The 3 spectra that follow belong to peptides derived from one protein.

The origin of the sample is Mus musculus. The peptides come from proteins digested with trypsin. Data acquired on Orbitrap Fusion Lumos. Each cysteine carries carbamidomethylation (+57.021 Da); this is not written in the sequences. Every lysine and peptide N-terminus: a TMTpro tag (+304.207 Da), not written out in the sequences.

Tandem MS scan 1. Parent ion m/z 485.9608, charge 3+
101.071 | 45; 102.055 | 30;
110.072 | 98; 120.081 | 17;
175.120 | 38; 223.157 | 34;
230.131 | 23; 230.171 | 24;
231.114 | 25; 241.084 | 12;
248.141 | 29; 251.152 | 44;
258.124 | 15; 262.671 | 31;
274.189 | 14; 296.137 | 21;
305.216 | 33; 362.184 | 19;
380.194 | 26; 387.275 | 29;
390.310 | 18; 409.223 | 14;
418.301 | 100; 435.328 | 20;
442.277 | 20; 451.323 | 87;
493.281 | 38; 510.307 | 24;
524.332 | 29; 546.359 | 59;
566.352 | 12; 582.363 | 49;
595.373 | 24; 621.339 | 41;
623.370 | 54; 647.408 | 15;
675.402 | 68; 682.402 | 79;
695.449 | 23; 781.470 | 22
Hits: {"LQEVSAHLVR": 0.99}
What each peak is:
101.071 | 45 Q immonium; 102.055 | 30 E immonium;
110.072 | 98 H immonium; 120.081 | 17 ?;
175.120 | 38 y1; 223.157 | 34 int. HL-CO;
230.131 | 23 ?; 230.171 | 24 ?;
231.114 | 25 ?; 241.084 | 12 ?;
248.141 | 29 ?; 251.152 | 44 int. HL;
258.124 | 15 ?; 262.671 | 31 y4²⁺;
274.189 | 14 y2; 296.137 | 21 int. SAH;
305.216 | 33 intact tag; 362.184 | 19 ?;
380.194 | 26 ?; 387.275 | 29 y3;
390.310 | 18 a1; 409.223 | 14 int. SAHL;
418.301 | 100 b1; 435.328 | 20 ?;
442.277 | 20 ?; 451.323 | 87 ?;
493.281 | 38 ?; 510.307 | 24 ?;
524.332 | 29 y4; 546.359 | 59 b2;
566.352 | 12 ?; 582.363 | 49 ?;
595.373 | 24 y5; 621.339 | 41 ?;
623.370 | 54 ?; 647.408 | 15 a3;
675.402 | 68 b3; 682.402 | 79 y6;
695.449 | 23 ?; 781.470 | 22 y7

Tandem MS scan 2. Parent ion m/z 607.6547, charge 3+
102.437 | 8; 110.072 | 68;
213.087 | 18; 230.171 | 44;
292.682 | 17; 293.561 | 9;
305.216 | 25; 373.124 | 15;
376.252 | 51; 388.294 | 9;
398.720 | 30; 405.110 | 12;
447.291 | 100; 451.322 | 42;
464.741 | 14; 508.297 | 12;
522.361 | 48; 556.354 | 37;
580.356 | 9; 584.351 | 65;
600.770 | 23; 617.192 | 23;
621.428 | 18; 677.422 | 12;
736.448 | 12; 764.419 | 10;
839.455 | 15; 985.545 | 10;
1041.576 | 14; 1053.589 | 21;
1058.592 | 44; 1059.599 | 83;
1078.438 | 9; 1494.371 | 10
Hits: {"AAHPDCEDVAK": 0.99}
What each peak is:
102.437 | 8 ?; 110.072 | 68 H immonium;
213.087 | 18 int. PD; 230.171 | 44 ?;
292.682 | 17 b3²⁺; 293.561 | 9 ?;
305.216 | 25 intact tag; 373.124 | 15 ?;
376.252 | 51 b1; 388.294 | 9 ?;
398.720 | 30 b5²⁺; 405.110 | 12 int. DCE;
447.291 | 100 b2; 451.322 | 42 y1;
464.741 | 14 ?; 508.297 | 12 ?;
522.361 | 48 y2; 556.354 | 37 a3;
580.356 | 9 ?; 584.351 | 65 b3;
600.770 | 23 b8²⁺; 617.192 | 23 int. PDCED;
621.428 | 18 y3; 677.422 | 12 ?;
736.448 | 12 ?; 764.419 | 10 ?;
839.455 | 15 ?; 985.545 | 10 ?;
1041.576 | 14 ?; 1053.589 | 21 ?;
1058.592 | 44 ?; 1059.599 | 83 ?;
1078.438 | 9 ?; 1494.371 | 10 ?

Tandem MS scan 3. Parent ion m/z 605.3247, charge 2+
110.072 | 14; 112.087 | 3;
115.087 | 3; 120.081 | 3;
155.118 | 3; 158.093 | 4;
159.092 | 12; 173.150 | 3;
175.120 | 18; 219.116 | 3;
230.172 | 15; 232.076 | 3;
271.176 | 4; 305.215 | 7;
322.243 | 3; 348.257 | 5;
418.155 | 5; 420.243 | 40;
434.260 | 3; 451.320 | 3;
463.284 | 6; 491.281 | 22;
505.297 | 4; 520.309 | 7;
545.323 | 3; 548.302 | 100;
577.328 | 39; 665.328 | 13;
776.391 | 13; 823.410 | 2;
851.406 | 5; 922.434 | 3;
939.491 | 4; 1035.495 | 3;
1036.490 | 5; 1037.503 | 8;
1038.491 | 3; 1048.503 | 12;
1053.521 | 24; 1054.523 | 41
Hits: {"EACWALR": 0.99}
What each peak is:
110.072 | 14 ?; 112.087 | 3 R-NH3 immonium;
115.087 | 3 ?; 120.081 | 3 ?;
155.118 | 3 ?; 158.093 | 4 y1-NH3;
159.092 | 12 W immonium; 173.150 | 3 ?;
175.120 | 18 y1; 219.116 | 3 ?;
230.172 | 15 ?; 232.076 | 3 ?;
271.176 | 4 y2-NH3; 305.215 | 7 intact tag;
322.243 | 3 ?; 348.257 | 5 ?;
418.155 | 5 ?; 420.243 | 40 ?;
434.260 | 3 b1; 451.320 | 3 ?;
463.284 | 6 ?; 491.281 | 22 ?;
505.297 | 4 b2; 520.309 | 7 ?;
545.323 | 3 y4; 548.302 | 100 ?;
577.328 | 39 ?; 665.328 | 13 b3;
776.391 | 13 y6; 823.410 | 2 a4;
851.406 | 5 b4; 922.434 | 3 ?;
939.491 | 4 ?; 1035.495 | 3 ?;
1036.490 | 5 ?; 1037.503 | 8 ?;
1038.491 | 3 ?; 1048.503 | 12 ?;
1053.521 | 24 ?; 1054.523 | 41 ?

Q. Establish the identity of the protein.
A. Armadillo repeat-containing protein 6 (Armc6, Q8BNU0).

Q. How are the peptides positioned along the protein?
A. LQEVSAHLVR (82-91), EACWALR (216-222), AAHPDCEDVAK (433-443).

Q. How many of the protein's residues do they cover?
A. The peptides cover 28 of the 468 residues, i.e. 6%.